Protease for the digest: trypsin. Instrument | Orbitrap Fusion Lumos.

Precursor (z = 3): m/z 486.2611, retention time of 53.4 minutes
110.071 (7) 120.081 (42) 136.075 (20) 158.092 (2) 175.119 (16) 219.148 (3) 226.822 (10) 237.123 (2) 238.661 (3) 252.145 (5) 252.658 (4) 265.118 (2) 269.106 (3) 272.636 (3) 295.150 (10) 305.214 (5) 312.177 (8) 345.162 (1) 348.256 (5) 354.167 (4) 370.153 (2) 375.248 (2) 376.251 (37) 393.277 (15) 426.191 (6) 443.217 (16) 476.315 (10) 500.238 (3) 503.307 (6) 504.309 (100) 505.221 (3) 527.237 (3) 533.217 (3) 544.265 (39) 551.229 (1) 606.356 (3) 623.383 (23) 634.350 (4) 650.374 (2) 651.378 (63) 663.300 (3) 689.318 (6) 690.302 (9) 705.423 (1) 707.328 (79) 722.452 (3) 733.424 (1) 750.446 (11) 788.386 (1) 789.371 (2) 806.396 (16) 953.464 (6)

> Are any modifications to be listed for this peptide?
Modified: yes (a TMTpro tag on the N-terminus).

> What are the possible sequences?
(+304.21)-AQFVYTMHR (very strong)

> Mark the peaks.
504.309: b2 | 707.328: y5 | 651.378: b3 | 120.081: Imm-F | 544.265: y4 | 376.251: b1 | 623.383: a3 | 136.075: Imm-Y | 175.119: y1 | 806.396: y6 | 443.217: y3 | 750.446: b4 | 476.315: a2 | 295.150: y2-NH3 | 690.302: y5-NH3 | 312.177: y2 | 110.071: Imm-H | 689.318: y5-H2O | 953.464: y7 | 426.191: y3-NH3 | 305.214: intact tag | 348.256: a1 | 634.350: b3-NH3 | 354.167: y5²⁺ | 527.237: y4-NH3 | 269.106: int MH | 722.452: a4 | 272.636: y4²⁺ | 533.217: int YTMH | 158.092: y1-NH3 | 237.123: int YT-CO | 265.118: int YT | 370.153: int TMH | 789.371: y6-NH3 | 733.424: b4-NH3 | 345.162: y5-H2O²⁺ | 788.386: y6-H2O

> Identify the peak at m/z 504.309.
The peak at m/z 504.309 belongs to b2, i.e. the first 2 residues (AQ), charge 1+.

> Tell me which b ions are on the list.
b1, b2, b3 and b4.

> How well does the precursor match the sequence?
That is an error of -0.2 ppm, since the calculated m/z is 486.2612.

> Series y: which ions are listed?
y1, y2, y3, y4, y5, y6 and y7.